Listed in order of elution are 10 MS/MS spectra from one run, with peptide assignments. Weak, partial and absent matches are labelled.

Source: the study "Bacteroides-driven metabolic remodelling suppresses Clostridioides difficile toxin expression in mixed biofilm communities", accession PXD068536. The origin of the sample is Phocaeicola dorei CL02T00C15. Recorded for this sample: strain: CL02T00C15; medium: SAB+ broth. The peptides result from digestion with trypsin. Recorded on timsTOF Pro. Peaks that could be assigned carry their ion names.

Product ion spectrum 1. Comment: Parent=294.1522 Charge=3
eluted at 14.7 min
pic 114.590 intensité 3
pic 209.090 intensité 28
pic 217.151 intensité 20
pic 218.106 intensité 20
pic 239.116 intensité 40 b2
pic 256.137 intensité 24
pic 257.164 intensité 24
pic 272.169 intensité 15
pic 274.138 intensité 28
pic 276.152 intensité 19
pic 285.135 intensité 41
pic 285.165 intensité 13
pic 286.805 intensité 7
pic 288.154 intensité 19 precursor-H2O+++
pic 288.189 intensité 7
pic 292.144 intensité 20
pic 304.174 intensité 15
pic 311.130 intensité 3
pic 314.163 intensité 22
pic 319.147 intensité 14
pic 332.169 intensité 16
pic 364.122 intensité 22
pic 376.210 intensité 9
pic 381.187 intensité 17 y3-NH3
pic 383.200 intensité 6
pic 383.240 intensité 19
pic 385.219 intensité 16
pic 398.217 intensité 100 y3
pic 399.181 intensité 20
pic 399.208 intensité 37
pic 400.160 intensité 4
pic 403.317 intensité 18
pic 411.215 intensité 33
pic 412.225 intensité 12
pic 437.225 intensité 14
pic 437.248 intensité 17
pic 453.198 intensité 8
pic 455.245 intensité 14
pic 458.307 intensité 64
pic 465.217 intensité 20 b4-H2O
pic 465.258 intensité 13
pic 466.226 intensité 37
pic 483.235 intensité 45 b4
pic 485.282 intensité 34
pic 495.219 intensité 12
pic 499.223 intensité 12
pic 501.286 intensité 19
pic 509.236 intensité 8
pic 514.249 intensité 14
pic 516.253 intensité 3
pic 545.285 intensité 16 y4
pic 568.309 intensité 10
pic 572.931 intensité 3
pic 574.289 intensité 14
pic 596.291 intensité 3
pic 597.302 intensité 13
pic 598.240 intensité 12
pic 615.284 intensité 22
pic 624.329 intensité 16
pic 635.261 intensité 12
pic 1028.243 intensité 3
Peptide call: HTPFHNK
Probability correct: 0.70
Alternatives: other 0.30

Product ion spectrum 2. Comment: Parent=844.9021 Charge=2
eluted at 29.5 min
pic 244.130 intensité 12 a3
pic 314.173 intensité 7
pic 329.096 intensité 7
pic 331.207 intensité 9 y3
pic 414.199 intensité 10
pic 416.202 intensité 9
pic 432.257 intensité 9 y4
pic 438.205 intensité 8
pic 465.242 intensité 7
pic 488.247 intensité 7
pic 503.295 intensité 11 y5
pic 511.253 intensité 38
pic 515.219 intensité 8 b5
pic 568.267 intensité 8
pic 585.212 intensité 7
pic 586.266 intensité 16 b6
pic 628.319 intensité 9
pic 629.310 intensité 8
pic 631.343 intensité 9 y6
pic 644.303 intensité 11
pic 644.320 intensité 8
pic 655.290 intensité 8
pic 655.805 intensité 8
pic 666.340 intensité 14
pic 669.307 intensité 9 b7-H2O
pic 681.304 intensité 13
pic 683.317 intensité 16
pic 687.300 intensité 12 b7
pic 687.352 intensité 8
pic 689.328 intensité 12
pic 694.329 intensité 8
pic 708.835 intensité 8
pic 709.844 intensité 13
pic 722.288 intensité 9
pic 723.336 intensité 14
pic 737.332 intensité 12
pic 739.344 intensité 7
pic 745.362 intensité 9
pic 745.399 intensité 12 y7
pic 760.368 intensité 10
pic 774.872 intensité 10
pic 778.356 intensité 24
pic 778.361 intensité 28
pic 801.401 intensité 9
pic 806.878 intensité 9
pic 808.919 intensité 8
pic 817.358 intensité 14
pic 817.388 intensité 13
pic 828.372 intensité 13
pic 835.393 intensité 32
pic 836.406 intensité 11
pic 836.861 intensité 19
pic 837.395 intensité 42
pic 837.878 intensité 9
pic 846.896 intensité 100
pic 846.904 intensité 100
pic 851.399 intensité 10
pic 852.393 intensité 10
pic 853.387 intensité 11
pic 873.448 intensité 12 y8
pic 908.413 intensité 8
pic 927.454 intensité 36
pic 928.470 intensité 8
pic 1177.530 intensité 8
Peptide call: AAEWGATEQNQATVGR
Probability correct: 0.90
Molecular formula: C70H109N23O26
Bond coverage: 9 of 15

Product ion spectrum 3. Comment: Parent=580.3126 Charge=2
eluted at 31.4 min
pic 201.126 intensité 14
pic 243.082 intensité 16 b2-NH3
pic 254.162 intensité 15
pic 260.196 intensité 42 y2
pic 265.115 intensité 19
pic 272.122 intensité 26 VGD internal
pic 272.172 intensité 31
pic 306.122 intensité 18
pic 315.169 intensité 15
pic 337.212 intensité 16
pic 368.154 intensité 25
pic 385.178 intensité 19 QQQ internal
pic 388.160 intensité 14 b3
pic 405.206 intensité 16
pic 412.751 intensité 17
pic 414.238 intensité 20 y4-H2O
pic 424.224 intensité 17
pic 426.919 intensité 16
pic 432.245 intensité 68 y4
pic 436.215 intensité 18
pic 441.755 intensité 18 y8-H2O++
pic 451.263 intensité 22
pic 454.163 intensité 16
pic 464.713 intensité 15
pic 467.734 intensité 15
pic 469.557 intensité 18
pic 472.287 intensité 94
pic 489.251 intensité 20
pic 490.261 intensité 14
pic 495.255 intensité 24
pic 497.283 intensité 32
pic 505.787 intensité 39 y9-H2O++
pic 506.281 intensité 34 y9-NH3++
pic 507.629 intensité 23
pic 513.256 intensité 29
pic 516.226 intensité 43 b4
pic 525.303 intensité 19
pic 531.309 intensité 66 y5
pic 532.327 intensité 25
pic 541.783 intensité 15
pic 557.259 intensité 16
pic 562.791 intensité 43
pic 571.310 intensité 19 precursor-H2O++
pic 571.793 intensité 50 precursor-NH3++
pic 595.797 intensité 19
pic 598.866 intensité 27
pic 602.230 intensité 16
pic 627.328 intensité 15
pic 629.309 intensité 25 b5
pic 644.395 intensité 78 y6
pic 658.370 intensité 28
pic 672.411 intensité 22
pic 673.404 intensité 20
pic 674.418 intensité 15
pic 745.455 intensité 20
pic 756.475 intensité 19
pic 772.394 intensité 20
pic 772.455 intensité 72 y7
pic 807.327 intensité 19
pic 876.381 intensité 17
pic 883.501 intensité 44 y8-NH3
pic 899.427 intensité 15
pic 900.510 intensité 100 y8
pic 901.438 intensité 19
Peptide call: MQQQIVGDIK
Probability correct: 0.99
Molecular formula: C49H86N14O16S
Bond coverage: 6 of 9

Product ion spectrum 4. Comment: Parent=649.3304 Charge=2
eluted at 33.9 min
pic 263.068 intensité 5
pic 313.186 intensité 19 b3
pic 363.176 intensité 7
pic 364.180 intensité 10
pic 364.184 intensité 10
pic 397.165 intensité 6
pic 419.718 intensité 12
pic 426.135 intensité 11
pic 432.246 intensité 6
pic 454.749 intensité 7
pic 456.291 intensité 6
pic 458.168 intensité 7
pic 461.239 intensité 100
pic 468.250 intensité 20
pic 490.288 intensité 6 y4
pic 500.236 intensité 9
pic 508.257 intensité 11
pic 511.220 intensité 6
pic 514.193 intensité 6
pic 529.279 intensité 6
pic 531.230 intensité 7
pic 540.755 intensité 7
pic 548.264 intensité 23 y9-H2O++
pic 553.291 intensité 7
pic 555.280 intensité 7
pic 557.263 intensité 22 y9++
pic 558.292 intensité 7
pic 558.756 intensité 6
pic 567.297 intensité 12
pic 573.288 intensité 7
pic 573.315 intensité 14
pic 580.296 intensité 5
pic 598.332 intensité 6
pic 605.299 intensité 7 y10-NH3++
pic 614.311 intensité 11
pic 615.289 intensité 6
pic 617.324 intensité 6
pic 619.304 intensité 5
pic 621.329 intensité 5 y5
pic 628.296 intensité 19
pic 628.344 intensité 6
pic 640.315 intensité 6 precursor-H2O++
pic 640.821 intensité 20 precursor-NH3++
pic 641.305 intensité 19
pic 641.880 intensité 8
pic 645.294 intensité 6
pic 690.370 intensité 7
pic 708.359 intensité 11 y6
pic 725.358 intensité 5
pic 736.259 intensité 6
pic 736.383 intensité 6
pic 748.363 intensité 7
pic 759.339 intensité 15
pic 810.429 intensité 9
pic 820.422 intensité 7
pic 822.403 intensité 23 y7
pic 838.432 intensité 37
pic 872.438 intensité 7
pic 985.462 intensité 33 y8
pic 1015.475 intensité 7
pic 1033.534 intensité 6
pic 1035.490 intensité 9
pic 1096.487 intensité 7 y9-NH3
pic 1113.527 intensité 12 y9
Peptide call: AIQYNSMEITK
Probability correct: 0.99
Molecular formula: C56H92N14O19S
Bond coverage: 6 of 10

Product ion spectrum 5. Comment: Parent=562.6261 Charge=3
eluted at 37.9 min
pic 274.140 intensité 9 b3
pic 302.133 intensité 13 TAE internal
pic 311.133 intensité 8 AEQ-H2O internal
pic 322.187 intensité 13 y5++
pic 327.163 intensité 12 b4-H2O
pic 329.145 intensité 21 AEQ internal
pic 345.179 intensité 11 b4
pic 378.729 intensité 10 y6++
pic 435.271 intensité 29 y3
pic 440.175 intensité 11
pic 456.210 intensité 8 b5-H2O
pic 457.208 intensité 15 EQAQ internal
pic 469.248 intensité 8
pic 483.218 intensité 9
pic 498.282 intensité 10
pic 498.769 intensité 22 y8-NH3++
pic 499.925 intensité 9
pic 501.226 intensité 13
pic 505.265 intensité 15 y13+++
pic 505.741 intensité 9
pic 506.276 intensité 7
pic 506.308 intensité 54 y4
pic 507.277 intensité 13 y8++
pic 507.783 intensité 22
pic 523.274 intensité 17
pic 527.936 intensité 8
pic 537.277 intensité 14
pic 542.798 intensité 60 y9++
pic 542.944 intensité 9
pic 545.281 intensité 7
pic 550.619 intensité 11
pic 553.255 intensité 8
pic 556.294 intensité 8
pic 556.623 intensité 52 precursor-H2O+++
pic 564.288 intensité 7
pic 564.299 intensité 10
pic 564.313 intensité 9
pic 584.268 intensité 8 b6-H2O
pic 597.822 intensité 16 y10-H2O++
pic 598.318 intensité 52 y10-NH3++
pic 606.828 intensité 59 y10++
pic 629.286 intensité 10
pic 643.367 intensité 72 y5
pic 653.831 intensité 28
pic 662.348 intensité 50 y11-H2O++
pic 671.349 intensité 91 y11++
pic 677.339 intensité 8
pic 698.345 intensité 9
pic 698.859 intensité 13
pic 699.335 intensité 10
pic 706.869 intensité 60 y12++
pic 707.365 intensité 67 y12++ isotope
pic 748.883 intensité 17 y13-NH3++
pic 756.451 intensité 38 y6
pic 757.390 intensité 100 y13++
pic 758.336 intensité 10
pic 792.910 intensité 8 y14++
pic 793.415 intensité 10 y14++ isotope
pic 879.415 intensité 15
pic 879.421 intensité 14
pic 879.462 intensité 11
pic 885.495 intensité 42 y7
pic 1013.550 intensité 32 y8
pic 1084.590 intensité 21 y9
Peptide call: TATAEQAQEIHAFIR
Probability correct: 0.99
Molecular formula: C73H116N22O24
Bond coverage: 12 of 14

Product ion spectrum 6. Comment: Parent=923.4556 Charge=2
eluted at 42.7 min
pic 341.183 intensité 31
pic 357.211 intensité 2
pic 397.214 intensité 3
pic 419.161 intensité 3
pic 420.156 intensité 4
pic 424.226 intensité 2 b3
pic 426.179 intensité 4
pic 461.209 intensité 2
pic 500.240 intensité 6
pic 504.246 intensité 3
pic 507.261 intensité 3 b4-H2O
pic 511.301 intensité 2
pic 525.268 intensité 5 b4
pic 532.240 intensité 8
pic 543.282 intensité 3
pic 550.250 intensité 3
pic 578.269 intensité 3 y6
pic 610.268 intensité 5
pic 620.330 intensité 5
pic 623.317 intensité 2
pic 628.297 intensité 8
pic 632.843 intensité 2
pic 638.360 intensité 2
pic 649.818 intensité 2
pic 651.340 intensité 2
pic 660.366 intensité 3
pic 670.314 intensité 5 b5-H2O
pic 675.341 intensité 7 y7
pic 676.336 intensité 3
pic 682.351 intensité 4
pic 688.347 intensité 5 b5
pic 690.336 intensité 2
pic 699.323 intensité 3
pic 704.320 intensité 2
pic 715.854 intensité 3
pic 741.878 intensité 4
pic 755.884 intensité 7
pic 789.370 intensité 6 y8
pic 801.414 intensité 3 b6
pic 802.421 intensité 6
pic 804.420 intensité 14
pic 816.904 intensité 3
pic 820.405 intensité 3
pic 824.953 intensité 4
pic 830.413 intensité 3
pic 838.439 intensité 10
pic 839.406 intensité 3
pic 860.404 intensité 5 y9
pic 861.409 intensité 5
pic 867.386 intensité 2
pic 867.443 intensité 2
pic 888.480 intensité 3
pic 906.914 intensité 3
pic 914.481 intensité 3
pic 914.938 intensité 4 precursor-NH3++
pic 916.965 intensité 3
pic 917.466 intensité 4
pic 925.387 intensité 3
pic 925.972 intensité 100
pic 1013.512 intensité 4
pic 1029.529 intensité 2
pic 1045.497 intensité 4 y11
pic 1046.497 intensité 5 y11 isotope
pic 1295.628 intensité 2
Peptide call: IFYTYINAANPTGDASK
Probability correct: 0.90
Molecular formula: C84H124N20O27
Bond coverage: 8 of 16

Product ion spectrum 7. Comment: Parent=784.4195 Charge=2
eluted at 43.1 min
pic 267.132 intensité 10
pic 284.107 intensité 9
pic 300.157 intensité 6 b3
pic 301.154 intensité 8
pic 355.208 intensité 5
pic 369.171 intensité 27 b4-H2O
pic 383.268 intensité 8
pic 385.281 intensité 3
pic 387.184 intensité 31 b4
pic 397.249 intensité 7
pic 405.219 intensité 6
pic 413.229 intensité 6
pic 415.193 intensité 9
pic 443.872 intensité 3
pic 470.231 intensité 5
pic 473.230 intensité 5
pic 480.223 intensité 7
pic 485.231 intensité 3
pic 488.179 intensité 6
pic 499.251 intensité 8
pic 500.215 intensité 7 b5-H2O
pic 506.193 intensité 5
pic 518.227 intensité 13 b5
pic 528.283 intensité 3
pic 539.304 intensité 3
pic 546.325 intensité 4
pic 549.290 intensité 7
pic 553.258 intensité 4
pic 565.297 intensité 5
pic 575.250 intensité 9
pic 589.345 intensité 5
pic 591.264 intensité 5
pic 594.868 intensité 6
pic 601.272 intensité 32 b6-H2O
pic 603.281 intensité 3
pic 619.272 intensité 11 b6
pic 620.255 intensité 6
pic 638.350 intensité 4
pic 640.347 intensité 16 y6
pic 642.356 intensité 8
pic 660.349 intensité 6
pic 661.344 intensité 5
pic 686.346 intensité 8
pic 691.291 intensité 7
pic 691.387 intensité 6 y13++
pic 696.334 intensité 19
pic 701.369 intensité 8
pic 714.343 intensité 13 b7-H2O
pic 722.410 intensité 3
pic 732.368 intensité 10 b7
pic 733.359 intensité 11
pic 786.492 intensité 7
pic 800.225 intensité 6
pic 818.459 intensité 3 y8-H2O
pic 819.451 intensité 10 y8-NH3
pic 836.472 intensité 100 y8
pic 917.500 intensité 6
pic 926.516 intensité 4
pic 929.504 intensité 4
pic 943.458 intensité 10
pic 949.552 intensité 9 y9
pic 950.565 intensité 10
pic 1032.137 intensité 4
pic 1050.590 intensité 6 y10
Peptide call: DALSMTIPVGTGIHR
Probability correct: 0.99
Molecular formula: C67H114N20O21S
Bond coverage: 7 of 14

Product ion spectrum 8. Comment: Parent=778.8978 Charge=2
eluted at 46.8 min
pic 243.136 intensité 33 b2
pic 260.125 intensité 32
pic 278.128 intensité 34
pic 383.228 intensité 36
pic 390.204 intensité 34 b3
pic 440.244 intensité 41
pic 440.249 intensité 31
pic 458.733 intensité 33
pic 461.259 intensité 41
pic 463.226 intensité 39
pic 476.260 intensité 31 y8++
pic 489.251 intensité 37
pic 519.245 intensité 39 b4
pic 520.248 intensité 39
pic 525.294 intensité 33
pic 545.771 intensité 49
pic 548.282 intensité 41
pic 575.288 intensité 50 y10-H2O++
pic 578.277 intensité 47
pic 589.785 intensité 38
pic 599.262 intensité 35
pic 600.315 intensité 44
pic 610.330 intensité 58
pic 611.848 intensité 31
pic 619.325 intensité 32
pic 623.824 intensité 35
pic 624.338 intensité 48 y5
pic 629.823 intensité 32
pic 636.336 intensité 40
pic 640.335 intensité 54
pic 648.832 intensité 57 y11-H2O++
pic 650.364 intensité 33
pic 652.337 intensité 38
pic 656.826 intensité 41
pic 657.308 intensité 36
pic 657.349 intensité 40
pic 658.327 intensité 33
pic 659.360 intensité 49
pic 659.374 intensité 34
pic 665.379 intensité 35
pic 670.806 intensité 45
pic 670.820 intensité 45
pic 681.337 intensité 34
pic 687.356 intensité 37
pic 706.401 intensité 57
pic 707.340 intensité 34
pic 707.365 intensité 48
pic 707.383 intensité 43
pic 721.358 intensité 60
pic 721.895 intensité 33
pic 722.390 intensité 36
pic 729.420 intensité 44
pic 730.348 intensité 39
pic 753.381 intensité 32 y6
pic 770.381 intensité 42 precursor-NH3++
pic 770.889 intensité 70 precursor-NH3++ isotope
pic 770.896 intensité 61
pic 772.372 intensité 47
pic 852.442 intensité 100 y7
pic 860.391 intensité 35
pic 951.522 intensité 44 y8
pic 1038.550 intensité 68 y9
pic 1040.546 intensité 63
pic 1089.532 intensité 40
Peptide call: IEFESVVENVTYK
Probability correct: 0.99
Molecular formula: C71H109N15O24
Bond coverage: 7 of 12

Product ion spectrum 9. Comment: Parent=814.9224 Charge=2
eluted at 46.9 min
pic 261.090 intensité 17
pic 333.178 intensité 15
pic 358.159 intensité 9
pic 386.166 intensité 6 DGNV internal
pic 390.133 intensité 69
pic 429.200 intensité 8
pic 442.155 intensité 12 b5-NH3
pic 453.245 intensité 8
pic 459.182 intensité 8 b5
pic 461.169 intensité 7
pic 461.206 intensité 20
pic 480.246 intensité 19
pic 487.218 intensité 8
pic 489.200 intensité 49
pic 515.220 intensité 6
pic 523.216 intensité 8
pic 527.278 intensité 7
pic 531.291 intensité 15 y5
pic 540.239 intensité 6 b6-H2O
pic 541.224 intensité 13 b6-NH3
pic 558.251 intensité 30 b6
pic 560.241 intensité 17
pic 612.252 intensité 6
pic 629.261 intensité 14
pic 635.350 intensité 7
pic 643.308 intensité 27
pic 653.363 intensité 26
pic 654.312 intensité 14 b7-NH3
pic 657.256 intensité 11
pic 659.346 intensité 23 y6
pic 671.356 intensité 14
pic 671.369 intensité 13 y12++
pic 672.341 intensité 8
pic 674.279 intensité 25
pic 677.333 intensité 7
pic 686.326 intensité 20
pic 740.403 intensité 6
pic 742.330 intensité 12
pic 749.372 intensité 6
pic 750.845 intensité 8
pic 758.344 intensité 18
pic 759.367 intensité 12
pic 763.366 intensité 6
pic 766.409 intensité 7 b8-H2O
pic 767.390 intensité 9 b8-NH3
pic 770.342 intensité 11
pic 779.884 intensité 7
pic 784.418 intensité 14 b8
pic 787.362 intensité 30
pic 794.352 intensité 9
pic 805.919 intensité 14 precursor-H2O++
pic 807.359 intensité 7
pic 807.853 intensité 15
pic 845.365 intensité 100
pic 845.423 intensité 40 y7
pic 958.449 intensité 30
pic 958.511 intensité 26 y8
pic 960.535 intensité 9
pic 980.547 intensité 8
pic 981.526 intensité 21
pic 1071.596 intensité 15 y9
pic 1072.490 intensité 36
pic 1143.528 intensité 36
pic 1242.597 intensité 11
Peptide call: TADGNVLLWQADVAR
Probability correct: 0.99
Molecular formula: C71H113N21O23
Bond coverage: 7 of 14

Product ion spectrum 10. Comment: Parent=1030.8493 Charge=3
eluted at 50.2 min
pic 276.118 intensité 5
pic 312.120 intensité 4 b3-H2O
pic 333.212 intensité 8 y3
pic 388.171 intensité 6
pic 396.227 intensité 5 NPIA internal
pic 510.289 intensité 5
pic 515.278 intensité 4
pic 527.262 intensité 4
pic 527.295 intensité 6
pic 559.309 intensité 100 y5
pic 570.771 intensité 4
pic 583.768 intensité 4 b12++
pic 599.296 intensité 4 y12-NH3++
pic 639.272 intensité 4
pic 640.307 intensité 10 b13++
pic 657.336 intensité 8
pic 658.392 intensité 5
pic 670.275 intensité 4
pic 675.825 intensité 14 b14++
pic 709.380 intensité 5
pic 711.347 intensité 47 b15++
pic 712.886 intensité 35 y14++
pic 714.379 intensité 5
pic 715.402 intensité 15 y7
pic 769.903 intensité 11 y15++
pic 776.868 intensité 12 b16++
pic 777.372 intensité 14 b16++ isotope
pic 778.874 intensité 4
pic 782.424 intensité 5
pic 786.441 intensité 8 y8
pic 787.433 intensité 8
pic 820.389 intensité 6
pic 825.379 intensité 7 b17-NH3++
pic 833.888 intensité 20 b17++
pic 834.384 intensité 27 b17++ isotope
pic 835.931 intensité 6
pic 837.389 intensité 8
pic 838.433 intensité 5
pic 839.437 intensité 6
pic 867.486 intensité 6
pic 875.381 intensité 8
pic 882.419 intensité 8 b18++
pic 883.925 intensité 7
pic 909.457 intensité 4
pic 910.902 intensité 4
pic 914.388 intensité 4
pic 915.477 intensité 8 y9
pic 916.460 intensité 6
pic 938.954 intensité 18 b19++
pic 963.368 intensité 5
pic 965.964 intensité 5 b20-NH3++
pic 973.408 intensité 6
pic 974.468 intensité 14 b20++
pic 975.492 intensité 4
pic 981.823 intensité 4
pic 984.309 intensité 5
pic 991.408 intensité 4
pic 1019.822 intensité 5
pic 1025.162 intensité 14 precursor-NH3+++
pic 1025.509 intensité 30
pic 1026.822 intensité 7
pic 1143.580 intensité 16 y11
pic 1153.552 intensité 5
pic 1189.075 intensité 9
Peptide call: EAEAAAHGVAMQIAAMNPIAIDEAGVPESVK
Probability correct: 0.90
Molecular formula: C132H216N36O45S2
Bond coverage: 14 of 30